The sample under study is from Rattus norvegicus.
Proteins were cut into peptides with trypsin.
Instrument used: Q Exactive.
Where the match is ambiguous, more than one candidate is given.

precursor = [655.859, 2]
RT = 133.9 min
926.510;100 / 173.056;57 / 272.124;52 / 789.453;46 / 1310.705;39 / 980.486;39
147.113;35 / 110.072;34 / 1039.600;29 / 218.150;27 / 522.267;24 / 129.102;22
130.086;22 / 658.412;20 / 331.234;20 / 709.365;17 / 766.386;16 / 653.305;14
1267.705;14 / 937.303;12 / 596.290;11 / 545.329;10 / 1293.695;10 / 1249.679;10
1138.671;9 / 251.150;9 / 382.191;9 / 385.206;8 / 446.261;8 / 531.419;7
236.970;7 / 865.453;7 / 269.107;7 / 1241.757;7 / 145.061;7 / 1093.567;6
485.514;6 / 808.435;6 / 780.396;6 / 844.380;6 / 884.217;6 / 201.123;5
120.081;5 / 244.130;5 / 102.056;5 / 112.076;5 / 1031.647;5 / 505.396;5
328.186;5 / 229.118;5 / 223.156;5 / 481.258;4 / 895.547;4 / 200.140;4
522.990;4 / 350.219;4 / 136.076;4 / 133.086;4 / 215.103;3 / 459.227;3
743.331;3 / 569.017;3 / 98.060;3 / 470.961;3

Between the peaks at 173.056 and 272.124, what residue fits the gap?
The two peaks differ by 99.068; this matches valine (V), residue mass 99.068.

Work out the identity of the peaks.
102.056 = immonium E; 110.072 = immonium H; 129.102 = y1-H2O; 130.086 = y1-NH3; 145.061 = a1; 147.113 = y1; 173.056 = b1; 200.140 = y2-H2O; 201.123 = y2-NH3; 215.103 = internal VD; 218.150 = y2; 223.156 = internal LH-CO; 229.118 = internal DL; 244.130 = a2; 251.150 = internal LH; 269.107 = internal HM; 272.124 = b2; 328.186 = internal LVD; 331.234 = y3; 350.219 = internal VLH; 382.191 = internal LHM; 385.206 = b3; 446.261 = y4; 459.227 = internal MLVD; 481.258 = internal VLHM; 522.267 = b4; 545.329 = y5; 653.305 = b5; 658.412 = y6; 766.386 = b6; 789.453 = y7; 865.453 = b7; 926.510 = y8; 980.486 = b8; 1039.600 = y9; 1093.567 = b9; 1138.671 = y10; 1310.705 = precursor

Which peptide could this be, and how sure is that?
1. [+43.0058]-EVLHMLVDLAK, probability 90%

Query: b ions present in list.
b1, b2, b3, b4, b5, b6, b7, b8 and b9.

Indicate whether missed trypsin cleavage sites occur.
None were missed.

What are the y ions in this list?
y1, y2, y3, y4, y5, y6, y7, y8, y9 and y10.

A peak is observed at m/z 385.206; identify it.
m/z 385.206 represents b3, namely the first 3 residues (EVL), charge 1+.